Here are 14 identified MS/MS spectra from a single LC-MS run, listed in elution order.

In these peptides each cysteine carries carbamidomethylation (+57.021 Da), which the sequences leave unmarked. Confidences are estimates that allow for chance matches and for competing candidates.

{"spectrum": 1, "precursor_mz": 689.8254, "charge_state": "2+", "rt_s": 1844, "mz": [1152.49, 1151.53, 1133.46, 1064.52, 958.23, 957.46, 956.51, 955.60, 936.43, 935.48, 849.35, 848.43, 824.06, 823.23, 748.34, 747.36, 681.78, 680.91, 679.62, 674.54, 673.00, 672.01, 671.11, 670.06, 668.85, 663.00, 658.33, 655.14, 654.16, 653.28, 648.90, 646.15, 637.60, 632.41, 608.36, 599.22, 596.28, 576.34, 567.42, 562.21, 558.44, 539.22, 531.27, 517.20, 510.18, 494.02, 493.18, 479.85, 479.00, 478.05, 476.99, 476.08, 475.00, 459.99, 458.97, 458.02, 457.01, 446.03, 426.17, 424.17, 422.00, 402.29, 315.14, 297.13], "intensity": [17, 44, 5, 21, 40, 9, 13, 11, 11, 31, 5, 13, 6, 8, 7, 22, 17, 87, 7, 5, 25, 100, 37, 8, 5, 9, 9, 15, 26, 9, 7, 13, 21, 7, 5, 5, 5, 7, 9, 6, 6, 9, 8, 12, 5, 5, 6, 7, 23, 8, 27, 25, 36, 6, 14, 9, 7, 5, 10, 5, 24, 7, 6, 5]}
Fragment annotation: 402.29 = y3; 517.20 = y4; 747.36 = y6; 848.43 = y7; 935.48 = y8; 1064.52 = y9; 1151.53 = y10; 576.34 = y10++; 315.14 = b3; 531.27 = b5; 632.41 = b6; 1133.46 = y10-H2O; 567.42 = y10-H2O++; 297.13 = b3-H2O; 426.17 = b4-H2O; 680.91 = parent-H2O++; 748.34 = y6 iso1; 849.35 = y7 iso1; 936.43 = y8 iso1; 1152.49 = y10 iso1
What it could be:
- NLSESTTEDNLR (very high)
Bonds covered: 7 of 11 | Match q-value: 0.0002 | Residues the ladder does not order: N1-L2, T7-E8, N10-R12

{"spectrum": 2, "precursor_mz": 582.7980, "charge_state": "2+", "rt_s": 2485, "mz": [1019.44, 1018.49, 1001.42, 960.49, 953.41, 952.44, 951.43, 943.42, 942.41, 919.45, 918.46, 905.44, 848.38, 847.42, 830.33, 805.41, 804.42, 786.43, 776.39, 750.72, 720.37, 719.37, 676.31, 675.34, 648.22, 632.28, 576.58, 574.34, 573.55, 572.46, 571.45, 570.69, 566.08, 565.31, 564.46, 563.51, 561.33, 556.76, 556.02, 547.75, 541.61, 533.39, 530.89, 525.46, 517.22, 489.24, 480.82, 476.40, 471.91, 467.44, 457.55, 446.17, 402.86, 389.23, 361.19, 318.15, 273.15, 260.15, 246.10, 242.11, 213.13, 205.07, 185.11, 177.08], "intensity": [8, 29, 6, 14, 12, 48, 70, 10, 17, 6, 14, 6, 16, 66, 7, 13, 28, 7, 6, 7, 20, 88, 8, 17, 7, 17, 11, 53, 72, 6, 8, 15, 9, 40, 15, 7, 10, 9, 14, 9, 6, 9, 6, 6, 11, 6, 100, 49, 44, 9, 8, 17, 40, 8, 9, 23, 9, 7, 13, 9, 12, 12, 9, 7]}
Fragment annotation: 260.15 = y2; 389.23 = y3; 517.22 = y4; 632.28 = y5; 719.37 = y6; 847.42 = y7; 960.49 = y8; 480.82 = y8++; 205.07 = b2; 318.15 = b3; 446.17 = b4; 533.39 = b5; 648.22 = b6; 776.39 = b7; 905.44 = b8; 1018.49 = b9; 242.11 = y2-H2O; 830.33 = y7-NH3; 471.91 = y8-H2O++; 1001.42 = b9-NH3; 177.08 = a2; 573.55 = parent-H2O++; 720.37 = y6 iso1; 848.38 = y7 iso1; 1019.44 = b9 iso1
What it could be:
- GFLQSDQELK (very high)
Bonds covered: 8 of 9 | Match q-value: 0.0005 | Residues the ladder does not order: G1-F2

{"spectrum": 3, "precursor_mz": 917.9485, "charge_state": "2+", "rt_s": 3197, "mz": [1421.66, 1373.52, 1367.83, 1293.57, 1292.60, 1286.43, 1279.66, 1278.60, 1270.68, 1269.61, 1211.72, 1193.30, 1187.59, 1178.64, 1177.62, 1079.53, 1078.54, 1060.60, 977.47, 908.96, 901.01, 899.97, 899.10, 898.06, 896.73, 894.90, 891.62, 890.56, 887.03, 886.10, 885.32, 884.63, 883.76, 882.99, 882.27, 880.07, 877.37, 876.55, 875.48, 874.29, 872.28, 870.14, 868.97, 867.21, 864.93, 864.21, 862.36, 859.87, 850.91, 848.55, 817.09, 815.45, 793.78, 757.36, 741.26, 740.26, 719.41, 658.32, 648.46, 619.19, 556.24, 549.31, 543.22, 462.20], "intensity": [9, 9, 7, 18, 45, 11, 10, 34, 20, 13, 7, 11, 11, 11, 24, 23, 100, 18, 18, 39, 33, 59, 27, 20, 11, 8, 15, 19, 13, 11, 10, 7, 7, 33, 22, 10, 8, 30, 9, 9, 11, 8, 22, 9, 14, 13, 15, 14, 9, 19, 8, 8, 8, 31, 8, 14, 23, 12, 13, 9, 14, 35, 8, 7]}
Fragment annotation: 462.20 = y4; 549.31 = y5; 648.46 = y6; 719.41 = y7; 848.55 = y8; 977.47 = y9; 1078.54 = y10; 1177.62 = y11; 1292.60 = y12; 1421.66 = y13; 543.22 = b5; 658.32 = b6; 757.36 = b7; 1187.59 = b11; 1286.43 = b12; 1373.52 = b13; 740.26 = b7-NH3; 1269.61 = b12-NH3; 908.96 = parent-H2O++; 741.26 = b7-NH3 iso1; 1079.53 = y10 iso1; 1178.64 = y11 iso1; 1293.57 = y12 iso1
What it could be:
- LGENEDVTEEAVSTTLK (very high)
Bonds covered: 10 of 16 | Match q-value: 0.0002 | Residues the ladder does not order: L1-N4, T14-K17

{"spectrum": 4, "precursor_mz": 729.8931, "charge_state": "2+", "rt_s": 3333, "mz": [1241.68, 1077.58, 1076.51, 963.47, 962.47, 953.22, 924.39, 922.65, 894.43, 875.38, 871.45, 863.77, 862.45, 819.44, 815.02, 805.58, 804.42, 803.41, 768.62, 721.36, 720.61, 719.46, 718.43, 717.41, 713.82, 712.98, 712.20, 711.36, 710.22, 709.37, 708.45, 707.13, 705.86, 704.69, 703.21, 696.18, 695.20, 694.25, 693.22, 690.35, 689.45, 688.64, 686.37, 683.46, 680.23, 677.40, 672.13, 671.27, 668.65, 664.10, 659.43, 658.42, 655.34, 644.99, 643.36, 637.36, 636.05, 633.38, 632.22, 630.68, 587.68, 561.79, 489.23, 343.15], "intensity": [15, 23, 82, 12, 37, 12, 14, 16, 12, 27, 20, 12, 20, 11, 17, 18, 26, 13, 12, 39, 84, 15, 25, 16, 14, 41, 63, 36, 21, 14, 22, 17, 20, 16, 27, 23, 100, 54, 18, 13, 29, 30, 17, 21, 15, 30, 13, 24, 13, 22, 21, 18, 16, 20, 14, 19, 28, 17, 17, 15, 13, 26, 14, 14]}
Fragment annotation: 489.23 = y5; 804.42 = y8; 875.38 = y9; 962.47 = y10; 1076.51 = y11; 644.99 = y13++; 655.34 = b7; 1241.68 = b13; 637.36 = b7-H2O; 720.61 = parent-H2O++; 963.47 = y10 iso1; 1077.58 = y11 iso1
What it could be:
- LGLVNSADSIVGDAK (very high)
Bonds covered: 7 of 14 | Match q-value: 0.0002 | Residues the ladder does not order: L1-G2, L3-V4, D8-I10, V11-D13, A14-K15

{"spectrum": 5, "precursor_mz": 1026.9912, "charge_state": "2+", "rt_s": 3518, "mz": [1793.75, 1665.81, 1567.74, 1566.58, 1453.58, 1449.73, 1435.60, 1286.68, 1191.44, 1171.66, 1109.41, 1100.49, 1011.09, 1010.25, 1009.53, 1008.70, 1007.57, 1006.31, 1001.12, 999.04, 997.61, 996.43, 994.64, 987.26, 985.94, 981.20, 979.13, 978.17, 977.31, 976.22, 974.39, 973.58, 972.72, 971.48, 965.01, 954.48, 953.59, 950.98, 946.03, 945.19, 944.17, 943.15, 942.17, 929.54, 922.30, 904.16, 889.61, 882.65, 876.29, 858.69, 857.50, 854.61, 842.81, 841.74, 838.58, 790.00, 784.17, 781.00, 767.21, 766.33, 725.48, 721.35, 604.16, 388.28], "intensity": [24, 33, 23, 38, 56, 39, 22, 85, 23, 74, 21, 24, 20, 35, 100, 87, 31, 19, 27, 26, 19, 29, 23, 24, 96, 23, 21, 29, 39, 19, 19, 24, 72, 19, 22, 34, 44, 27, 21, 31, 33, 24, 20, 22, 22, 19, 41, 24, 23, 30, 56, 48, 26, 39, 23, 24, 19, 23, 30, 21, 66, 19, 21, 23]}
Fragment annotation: 388.28 = y3; 857.50 = y7; 972.72 = y8; 1100.49 = y9; 1171.66 = y10; 1286.68 = y11; 1449.73 = y12; 725.48 = y12++; 790.00 = y13++; 854.61 = y14++; 971.48 = y16++; 604.16 = b5; 767.21 = b6; 1453.58 = b12; 1566.58 = b13; 1665.81 = b14; 1793.75 = b15; 781.00 = y13-H2O++; 1435.60 = b12-H2O; 858.69 = y7 iso1; 973.58 = y8 iso1; 1567.74 = b13 iso1
What it could be:
- (-17.03)-QYAEEYDAQDKELVQLK (very high)
Bonds covered: 13 of 16 | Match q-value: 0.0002 | Residues the ladder does not order: Y2-A3, K11-E12, L16-K17

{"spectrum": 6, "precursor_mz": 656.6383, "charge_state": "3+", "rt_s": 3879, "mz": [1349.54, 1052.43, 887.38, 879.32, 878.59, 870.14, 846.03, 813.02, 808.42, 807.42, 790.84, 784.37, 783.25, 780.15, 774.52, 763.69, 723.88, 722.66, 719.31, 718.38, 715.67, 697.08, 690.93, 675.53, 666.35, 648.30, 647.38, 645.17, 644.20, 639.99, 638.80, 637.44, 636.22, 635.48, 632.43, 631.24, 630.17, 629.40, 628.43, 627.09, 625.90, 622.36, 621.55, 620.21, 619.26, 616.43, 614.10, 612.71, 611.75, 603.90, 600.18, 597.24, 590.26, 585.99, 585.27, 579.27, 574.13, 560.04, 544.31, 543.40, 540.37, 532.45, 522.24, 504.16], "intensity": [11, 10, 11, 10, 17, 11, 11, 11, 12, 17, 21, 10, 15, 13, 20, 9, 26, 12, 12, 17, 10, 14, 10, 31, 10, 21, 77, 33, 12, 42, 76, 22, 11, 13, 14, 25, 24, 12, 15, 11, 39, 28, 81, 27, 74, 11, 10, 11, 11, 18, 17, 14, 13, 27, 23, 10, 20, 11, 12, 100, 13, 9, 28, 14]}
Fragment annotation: 718.38 = y6; 879.32 = b8; 590.26 = b11++; 625.90 = b12++; 504.16 = b5-H2O or y4-H2O; 522.24 = y4 or b5; 619.26 = y5 or b6; 666.35 = b13-H2O++ or y12-H2O++; 675.53 = y12++ or b13++; 723.88 = y13++ or b14++; 1349.54 = b13 or y12
What it could be:
- DYGGEPFIDGQAVPYDPK (high)
Bonds covered: 3 of 17 | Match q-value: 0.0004 | Residues the ladder does not order: D1-I8, D9-Q11, V13-K18

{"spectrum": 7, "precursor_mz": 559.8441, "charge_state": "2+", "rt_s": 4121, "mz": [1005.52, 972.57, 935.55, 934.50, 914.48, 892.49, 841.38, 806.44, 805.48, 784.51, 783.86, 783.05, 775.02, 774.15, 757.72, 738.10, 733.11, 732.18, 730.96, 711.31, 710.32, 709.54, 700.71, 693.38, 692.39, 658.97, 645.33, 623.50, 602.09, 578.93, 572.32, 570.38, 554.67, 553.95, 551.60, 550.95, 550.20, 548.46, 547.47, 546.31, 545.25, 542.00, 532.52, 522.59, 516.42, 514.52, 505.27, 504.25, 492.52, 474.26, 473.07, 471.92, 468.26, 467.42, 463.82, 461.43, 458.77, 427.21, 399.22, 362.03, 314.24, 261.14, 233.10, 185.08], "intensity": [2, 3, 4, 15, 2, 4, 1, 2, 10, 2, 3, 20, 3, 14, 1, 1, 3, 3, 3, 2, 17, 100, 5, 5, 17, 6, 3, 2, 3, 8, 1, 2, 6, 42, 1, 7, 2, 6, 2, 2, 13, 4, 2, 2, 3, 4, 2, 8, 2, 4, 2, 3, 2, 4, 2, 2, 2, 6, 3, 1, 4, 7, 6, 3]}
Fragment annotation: 474.26 = y4; 545.25 = y5; 692.39 = y6; 805.48 = y7; 934.50 = y8; 185.08 = b2; 314.24 = b3; 427.21 = b4; 645.33 = b6; 972.57 = b9; 399.22 = a4; 693.38 = y6 iso1; 806.44 = y7 iso1; 935.55 = y8 iso1
What it could be:
- LAEIFATIIK (very high)
Bonds covered: 6 of 9 | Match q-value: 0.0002 | Residues the ladder does not order: L1-A2, T7-I9

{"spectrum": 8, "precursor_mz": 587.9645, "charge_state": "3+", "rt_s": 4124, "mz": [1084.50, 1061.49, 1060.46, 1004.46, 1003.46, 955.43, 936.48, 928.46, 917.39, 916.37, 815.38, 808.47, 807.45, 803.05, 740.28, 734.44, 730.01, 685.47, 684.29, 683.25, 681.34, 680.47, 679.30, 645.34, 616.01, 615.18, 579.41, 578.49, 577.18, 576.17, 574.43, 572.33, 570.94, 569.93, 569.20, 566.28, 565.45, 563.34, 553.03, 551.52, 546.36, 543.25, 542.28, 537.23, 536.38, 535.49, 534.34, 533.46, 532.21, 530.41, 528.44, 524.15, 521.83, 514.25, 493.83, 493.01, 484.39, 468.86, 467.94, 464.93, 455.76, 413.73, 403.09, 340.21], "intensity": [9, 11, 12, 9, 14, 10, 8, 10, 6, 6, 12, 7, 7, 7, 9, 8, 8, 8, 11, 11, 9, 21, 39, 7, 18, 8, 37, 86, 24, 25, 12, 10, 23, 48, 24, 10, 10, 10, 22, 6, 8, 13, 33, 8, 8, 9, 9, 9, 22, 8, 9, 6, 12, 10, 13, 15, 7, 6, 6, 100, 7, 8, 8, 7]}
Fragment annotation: 403.09 = y3; 532.21 = y4; 679.30 = y5; 413.73 = y6++; 955.43 = y7; 1084.50 = y8; 565.45 = b5; 807.45 = b7; 936.48 = b8; 542.28 = b9++; 616.01 = b10++; 730.01 = b12++; 514.25 = y4-H2O
What it could be:
- KPQNPLEEFFEVER (very high)
Bonds covered: 8 of 13 | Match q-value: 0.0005 | Residues the ladder does not order: K1-P5, E13-R14

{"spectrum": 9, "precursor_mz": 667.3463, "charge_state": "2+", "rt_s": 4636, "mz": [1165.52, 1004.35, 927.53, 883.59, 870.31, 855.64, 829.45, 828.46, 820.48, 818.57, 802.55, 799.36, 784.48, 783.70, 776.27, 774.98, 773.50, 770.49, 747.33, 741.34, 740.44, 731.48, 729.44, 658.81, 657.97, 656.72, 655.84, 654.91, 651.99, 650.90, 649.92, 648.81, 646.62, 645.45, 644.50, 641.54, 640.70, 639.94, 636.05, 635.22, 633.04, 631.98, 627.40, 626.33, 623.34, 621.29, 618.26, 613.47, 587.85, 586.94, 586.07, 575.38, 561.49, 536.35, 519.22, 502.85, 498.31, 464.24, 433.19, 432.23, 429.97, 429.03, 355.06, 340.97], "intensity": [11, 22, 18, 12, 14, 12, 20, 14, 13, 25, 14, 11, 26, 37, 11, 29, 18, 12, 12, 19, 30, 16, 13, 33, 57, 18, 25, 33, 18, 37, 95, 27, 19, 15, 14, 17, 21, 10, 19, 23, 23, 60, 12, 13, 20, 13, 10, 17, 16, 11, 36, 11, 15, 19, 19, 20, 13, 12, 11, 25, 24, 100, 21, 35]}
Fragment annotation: 464.24 = y4; 747.33 = y7; 818.57 = y8; 1165.52 = y11; 631.98 = y12++; 799.36 = b8; 870.31 = b9; 927.53 = b10; 498.31 = b5-H2O; 657.97 = parent-H2O++
What it could be:
- APSMEALVAGM(+15.99)LK (high)
Bonds covered: 7 of 12 | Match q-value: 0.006 | Residues the ladder does not order: S3-E5, L7-V8, M11-K13

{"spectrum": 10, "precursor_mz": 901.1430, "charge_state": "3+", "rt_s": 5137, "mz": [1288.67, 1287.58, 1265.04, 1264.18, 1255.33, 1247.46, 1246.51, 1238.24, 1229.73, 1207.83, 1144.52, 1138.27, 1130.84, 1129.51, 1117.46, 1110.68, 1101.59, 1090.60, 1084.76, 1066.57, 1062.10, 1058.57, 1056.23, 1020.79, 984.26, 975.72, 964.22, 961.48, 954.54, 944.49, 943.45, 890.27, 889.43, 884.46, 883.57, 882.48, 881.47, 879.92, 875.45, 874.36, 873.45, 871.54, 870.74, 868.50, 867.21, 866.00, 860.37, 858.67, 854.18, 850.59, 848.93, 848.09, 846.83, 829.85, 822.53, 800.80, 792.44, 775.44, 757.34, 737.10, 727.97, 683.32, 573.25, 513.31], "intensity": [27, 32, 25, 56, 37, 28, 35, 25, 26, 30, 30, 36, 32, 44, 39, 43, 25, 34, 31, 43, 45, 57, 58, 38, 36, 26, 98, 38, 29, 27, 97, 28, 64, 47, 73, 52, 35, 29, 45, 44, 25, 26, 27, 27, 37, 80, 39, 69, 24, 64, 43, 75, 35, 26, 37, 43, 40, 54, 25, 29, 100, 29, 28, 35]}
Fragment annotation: 943.45 = y9; 1058.57 = y10; 1129.51 = y11; 737.10 = y14++; 800.80 = y15++; 850.59 = y16++; 1020.79 = y19++; 1056.23 = y20++; 889.43 = b8; 1101.59 = b10; 1229.73 = b11; 822.53 = b15++; 879.92 = b16++; 1207.83 = b23++; 1264.18 = b24++; 573.25 = b5-H2O; 757.34 = b7-H2O or y7-H2O; 775.44 = y7 or b7; 964.22 = y18++ or b18++; 890.27 = b8 iso1; 944.49 = y9 iso1
What it could be:
- NLYTVAINLVQSQQADPASTAEVLR (high)
Bonds covered: 11 of 24 | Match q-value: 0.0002 | Residues the ladder does not order: N1-V5, I7-N8, S12-Q14, P17-V23

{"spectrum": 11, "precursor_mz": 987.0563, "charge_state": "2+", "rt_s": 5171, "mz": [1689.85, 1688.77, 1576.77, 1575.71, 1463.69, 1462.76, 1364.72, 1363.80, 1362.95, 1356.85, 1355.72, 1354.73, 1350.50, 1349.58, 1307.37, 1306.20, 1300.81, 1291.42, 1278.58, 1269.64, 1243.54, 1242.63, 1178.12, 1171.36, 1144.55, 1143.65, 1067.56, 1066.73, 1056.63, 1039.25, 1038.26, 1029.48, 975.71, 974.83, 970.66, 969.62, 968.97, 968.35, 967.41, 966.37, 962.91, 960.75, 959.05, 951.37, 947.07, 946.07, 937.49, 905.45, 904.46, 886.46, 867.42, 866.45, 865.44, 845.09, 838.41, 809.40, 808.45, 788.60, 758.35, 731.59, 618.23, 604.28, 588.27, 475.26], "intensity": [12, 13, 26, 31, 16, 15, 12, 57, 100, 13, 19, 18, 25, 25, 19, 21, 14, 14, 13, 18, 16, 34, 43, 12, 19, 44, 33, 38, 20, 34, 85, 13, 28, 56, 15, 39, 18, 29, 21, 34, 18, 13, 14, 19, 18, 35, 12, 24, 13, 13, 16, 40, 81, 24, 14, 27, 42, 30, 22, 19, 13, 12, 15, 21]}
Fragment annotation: 588.27 = y6; 758.35 = y8; 886.46 = y9; 1056.63 = y11; 1143.65 = y12; 1242.63 = y13; 1355.72 = y14; 618.23 = b6; 731.59 = b7; 1144.55 = y12 iso1; 1243.54 = y13 iso1; 1356.85 = y14 iso1
What it could be:
- LFGSNVLVSGLQGLGAEIAK (high)
Bonds covered: 7 of 19 | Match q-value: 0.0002 | Residues the ladder does not order: L1-V6, G10-L11, G13-L14, G15-K20

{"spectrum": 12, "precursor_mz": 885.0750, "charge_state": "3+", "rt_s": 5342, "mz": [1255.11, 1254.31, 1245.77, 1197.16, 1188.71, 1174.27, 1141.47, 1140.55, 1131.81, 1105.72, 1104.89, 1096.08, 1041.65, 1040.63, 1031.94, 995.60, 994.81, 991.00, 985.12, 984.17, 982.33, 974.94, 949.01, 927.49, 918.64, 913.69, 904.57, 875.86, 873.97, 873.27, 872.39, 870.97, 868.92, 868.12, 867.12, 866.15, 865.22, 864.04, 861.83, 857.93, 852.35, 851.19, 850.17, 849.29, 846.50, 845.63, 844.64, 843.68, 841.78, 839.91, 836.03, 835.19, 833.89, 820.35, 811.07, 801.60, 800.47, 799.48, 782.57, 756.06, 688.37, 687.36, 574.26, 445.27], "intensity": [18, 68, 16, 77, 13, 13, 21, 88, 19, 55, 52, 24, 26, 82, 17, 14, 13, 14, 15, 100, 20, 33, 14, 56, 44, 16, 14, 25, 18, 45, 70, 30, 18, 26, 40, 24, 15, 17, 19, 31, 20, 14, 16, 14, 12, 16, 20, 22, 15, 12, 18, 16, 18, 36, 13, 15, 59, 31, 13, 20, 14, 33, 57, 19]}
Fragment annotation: 445.27 = y4; 574.26 = y5; 687.36 = y6; 800.47 = y7; 913.69 = y8; 756.06 = b13++; 820.35 = b14++; 870.97 = b15++; 927.49 = b16++; 984.17 = b17++; 1040.63 = b18++; 1104.89 = b19++; 1140.55 = b20++; 1197.16 = b21++; 1254.31 = b22++; 1096.08 = b19-H2O++; 688.37 = y6 iso1; 801.60 = y7 iso1
What it could be:
- AVCCMHMGSFEEAETLLLEALNK (high)
Bonds covered: 10 of 22 | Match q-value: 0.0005 | Residues the ladder does not order: A1-A13

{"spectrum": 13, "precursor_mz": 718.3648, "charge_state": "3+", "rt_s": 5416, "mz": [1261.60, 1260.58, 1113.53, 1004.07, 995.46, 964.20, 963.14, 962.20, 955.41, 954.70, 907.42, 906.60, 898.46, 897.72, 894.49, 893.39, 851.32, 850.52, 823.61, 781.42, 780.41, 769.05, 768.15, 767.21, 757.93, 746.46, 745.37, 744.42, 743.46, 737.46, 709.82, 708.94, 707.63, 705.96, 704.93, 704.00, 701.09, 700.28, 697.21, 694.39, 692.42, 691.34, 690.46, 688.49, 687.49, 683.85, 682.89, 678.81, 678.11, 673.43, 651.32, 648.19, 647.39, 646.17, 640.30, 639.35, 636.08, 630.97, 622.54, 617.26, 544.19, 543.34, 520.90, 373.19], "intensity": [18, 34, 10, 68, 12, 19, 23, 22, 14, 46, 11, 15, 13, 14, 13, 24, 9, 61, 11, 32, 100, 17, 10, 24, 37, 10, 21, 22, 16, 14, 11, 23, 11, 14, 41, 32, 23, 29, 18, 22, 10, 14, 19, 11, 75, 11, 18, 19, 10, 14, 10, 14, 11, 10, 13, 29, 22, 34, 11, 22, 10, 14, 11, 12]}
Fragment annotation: 617.26 = y5; 780.41 = y6; 893.39 = y7; 520.90 = y8++; 757.93 = y12++; 906.60 = y15++; 639.35 = b6; 1113.53 = b10; 1260.58 = b11; 630.97 = b11++; 687.49 = b12++; 769.05 = b13++; 954.70 = b16++; 1004.07 = b17++; 640.30 = b6 iso1; 781.42 = y6 iso1; 894.49 = y7 iso1; 1261.60 = b11 iso1
What it could be:
- LLDPSLQCADFIYEELVK (high)
Bonds covered: 8 of 17 | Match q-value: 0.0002 | Residues the ladder does not order: L1-D3, P4-L6, Q7-D10, E14-L16

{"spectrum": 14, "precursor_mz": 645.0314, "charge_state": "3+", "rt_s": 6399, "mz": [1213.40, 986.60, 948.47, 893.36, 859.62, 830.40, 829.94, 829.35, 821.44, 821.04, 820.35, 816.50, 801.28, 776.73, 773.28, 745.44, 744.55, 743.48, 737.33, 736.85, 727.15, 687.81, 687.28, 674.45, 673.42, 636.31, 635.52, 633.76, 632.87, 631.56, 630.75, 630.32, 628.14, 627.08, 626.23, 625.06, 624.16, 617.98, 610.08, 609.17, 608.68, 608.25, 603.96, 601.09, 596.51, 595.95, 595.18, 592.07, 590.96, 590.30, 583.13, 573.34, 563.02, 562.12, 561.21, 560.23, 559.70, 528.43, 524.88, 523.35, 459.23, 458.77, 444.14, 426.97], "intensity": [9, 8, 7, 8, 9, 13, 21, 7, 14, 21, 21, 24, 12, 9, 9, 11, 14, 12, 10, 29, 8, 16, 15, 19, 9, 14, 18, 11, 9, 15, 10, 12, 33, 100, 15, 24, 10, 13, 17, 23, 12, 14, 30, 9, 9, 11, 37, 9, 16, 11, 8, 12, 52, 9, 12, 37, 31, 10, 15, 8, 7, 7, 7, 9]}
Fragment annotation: 673.42 = y6; 744.55 = y7; 829.94 = y16++; 635.52 = b5; 948.47 = b8; 559.70 = b10++; 595.18 = b11++; 737.33 = b14++; 816.50 = b7-NH3
What it could be:
- FQPVYVVDVAAAIVNSLK (high)
Bonds covered: 7 of 17 | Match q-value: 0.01 | Residues the ladder does not order: F1-Q2, P3-Y5, V6-D8, V9-A10, I13-V14, N15-K18

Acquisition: Protease: trypsin. The peptide ions were fragmented by CID. Expect fragment mass errors of up to 0.5 m/z.